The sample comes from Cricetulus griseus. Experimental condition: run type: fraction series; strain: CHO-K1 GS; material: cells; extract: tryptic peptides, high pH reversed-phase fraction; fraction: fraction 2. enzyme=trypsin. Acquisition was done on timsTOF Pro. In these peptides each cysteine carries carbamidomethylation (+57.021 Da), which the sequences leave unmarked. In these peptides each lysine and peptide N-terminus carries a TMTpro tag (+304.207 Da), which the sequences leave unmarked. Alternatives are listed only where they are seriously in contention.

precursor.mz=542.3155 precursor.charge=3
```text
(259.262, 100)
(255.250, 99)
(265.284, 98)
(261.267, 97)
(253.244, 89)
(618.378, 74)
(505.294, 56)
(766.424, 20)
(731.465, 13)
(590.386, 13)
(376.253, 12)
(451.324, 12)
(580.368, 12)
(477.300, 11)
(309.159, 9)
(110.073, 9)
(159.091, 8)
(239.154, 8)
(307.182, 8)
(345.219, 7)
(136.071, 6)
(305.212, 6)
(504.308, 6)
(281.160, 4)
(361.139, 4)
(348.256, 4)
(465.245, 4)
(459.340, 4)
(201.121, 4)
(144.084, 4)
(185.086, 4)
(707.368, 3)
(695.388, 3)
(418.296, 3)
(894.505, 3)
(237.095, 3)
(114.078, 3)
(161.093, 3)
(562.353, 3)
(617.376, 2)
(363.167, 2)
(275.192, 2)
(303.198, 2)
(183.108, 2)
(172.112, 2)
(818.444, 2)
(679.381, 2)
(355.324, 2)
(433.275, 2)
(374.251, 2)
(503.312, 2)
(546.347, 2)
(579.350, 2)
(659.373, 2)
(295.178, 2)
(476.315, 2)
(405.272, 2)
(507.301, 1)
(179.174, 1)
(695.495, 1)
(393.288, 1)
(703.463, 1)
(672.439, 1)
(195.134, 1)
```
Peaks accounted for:
451.32 y1 +K
580.37 y2 +E
695.39 y3 +D
766.42 y4 +A
376.25 b1 +A
505.29 b2 +E
618.38 b3 +L
731.47 b4 +L
562.35 y2-H2O
348.26 a1
477.30 a2
590.39 a3
Assignment: AELLQADEK
Match confidence: 99%
Calculated mass: 1623.9329 Da; Precursor error: -5.0 ppm; Backbone bonds with an ion: 8 of 8; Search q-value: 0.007; Source protein: Equilibrative nucleoside transporter 2 (Slc29a2, G3I2H4); Location: 238-246; Species: Cricetulus griseus; Neutral mass: 1623.925 Da